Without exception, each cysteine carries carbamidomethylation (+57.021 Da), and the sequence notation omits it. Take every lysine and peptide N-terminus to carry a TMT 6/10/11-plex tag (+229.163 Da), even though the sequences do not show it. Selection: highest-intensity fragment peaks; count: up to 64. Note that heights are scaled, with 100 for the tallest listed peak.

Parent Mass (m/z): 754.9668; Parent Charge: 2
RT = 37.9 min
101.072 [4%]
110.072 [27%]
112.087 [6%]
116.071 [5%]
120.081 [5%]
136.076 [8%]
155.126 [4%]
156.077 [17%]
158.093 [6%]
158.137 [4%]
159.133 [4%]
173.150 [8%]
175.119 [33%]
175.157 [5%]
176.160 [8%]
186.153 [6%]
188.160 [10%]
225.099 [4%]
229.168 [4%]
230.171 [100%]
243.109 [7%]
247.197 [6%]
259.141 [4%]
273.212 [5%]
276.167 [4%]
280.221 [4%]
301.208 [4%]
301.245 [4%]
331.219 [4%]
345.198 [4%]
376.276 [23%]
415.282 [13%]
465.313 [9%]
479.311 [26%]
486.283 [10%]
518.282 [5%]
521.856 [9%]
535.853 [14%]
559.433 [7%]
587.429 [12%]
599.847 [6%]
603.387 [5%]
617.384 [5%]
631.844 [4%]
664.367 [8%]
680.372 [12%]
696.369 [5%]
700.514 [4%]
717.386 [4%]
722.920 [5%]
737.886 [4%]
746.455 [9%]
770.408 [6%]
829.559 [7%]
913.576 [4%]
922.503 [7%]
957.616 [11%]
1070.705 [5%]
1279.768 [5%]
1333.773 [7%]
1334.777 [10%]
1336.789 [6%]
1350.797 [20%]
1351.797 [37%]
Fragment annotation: 175.119 is y1 +R, 276.167 is y2 +T, 680.372 is y5 +QLY, 922.503 is y7 +LE, 587.429 is b1 +K, 700.514 is b2 +L, 829.559 is b3 +E, 957.616 is b4 +Q, 479.311 is b4 2+, 1070.705 is b5 +L, 535.853 is b5 2+, 617.384 is b6 2+ +Y, 158.093 is y1-NH3, 259.141 is y2-NH3, 559.433 is a1, 746.455 is parent-NH3 2+, 101.072 is Imm-Q, 112.087 is Imm-R-NH3, 136.076 is Imm-Y, 230.171 is tag ion
Assignment: KLEQLYTR
Conf.: 0.99
Alternatives: none found
Modifications: only the fixed ones
Theoretical neutral mass: 1507.9128 Da
Error: +4.1 ppm
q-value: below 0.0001
Observed mass: 1507.919 Da
Stretches of unproven order: none

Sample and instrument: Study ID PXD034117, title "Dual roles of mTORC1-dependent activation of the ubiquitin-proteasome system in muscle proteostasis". Source organism: Mus musculus. Peptides were generated by digestion with trypsin. Acquisition was done on Q Exactive HF.